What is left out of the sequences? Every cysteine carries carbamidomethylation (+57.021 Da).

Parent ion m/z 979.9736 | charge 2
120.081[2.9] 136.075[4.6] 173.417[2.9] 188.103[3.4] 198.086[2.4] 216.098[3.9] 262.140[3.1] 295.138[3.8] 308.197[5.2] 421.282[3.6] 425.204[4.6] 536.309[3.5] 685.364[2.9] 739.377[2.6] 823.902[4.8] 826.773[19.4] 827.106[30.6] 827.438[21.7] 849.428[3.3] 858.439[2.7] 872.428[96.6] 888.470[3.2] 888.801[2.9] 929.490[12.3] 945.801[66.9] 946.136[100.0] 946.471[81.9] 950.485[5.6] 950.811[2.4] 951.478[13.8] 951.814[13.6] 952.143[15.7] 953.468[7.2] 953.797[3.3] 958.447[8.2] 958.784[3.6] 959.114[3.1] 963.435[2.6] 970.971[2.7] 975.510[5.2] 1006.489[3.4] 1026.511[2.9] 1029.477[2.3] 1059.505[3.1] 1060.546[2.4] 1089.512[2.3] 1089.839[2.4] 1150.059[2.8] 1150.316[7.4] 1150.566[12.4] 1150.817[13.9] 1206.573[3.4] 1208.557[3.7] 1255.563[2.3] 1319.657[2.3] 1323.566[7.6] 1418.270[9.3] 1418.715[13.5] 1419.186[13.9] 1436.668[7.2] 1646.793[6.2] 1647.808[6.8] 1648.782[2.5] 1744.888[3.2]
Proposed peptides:
  NTPPILDSDGTYFLYS[Formyl]K, probability 0.80
  NTPPILDSDGTYFLYSK[Formyl], probability 0.05
Fragment assignments (top candidate):
120.081[2.9] [immonium F] 136.075[4.6] [immonium Y] 173.417[2.9] [n/a] 188.103[3.4] [a2] 198.086[2.4] [b2-H2O] 216.098[3.9] [b2] 262.140[3.1] [y2] 295.138[3.8] [b3-H2O] 308.197[5.2] [int. PPI] 421.282[3.6] [int. PPIL] 425.204[4.6] [y3] 536.309[3.5] [int. PPILD] 685.364[2.9] [y5] 739.377[2.6] [n/a] 823.902[4.8] [y14++] 826.773[19.4] [n/a] 827.106[30.6] [n/a] 827.438[21.7] [n/a] 849.428[3.3] [n/a] 858.439[2.7] [n/a] 872.428[96.6] [y15++] 888.470[3.2] [n/a] 888.801[2.9] [n/a] 929.490[12.3] [n/a] 945.801[66.9] [n/a] 946.136[100.0] [n/a] 946.471[81.9] [n/a] 950.485[5.6] [n/a] 950.811[2.4] [n/a] 951.478[13.8] [n/a] 951.814[13.6] [n/a] 952.143[15.7] [n/a] 953.468[7.2] [b9] 953.797[3.3] [n/a] 958.447[8.2] [n/a] 958.784[3.6] [n/a] 959.114[3.1] [n/a] 963.435[2.6] [n/a] 970.971[2.7] [precursor-H2O++] 975.510[5.2] [n/a] 1006.489[3.4] [y8] 1026.511[2.9] [n/a] 1029.477[2.3] [n/a] 1059.505[3.1] [n/a] 1060.546[2.4] [n/a] 1089.512[2.3] [n/a] 1089.839[2.4] [n/a] 1150.059[2.8] [n/a] 1150.316[7.4] [n/a] 1150.566[12.4] [n/a] 1150.817[13.9] [n/a] 1206.573[3.4] [n/a] 1208.557[3.7] [y10] 1255.563[2.3] [n/a] 1319.657[2.3] [n/a] 1323.566[7.6] [y11] 1418.270[9.3] [n/a] 1418.715[13.5] [n/a] 1419.186[13.9] [n/a] 1436.668[7.2] [y12] 1646.793[6.2] [y14] 1647.808[6.8] [y14 isotope] 1648.782[2.5] [n/a] 1744.888[3.2] [n/a]

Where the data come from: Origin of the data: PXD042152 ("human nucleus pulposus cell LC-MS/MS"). Sample species: Homo sapiens. enzyme=trypsin. Instrument and fragmentation method: Q Exactive, HCD.